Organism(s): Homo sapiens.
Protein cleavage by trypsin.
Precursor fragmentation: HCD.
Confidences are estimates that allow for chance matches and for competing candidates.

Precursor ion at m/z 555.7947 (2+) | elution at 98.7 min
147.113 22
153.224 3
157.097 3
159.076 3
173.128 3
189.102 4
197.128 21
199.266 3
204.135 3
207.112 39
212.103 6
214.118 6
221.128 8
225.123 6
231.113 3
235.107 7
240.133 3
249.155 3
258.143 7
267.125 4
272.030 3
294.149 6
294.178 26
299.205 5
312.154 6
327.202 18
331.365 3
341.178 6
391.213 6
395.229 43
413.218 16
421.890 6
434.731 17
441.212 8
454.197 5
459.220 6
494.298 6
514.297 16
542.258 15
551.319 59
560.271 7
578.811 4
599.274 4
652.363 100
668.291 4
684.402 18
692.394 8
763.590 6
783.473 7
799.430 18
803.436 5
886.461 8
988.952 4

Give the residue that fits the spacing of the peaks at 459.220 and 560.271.
Measured gap 101.051 versus residue mass 101.048: a match to threonine (T).

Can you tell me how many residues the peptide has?
10 residues.

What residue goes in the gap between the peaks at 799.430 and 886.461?
Observed 87.031, residue mass 87.032, matched to serine (S).

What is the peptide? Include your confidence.
1. [Gln->pyro-Glu]-QLSFTGVTFK - 99%

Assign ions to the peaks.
{"147.113": "y1", "294.178": "y2", "395.229": "y3", "494.298": "y4", "551.319": "y5", "652.363": "y6", "799.430": "y7", "886.461": "y8", "225.123": "b2", "312.154": "b3", "459.220": "b4", "560.271": "b5", "391.213": "y7-H2O++", "434.731": "y8-H2O++", "207.112": "b2-H2O", "294.149": "b3-H2O", "441.212": "b4-H2O", "542.258": "b5-H2O", "599.274": "b6-H2O", "197.128": "a2", "157.097": "GV internal", "159.076": "TG internal", "235.107": "SF internal", "240.133": "TGV-H2O internal", "258.143": "TGV internal"}